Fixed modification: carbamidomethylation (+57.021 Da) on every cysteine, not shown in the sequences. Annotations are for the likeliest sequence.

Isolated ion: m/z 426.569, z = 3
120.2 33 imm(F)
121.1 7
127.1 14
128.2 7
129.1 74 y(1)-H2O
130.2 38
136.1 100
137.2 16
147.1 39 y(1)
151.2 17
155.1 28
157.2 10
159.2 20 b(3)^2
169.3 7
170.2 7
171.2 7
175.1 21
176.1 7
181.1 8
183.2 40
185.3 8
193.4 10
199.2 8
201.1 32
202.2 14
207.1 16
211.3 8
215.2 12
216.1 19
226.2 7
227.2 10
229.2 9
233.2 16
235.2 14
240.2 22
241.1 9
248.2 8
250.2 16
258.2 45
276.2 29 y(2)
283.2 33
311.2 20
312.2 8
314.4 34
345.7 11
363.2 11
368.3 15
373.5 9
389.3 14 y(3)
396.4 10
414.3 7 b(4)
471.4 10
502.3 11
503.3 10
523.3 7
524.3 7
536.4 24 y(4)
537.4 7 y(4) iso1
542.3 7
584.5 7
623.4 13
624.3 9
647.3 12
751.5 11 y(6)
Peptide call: MKGPISQFIEK - 99%
Calculated monoisotopic mass: 1276.6849 Da | Share of listed intensity explained: 23% | Bond coverage: 7 of 10 | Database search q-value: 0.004 | Measured neutral mass: 1276.685 Da

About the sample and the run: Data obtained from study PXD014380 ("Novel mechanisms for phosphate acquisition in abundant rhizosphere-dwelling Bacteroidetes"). Sample from Flavobacterium sp. 316. Digested with trypsin. Spectrometer: Orbitrap Fusion ETD. The fragment scans are low resolution (about ±0.5 m/z).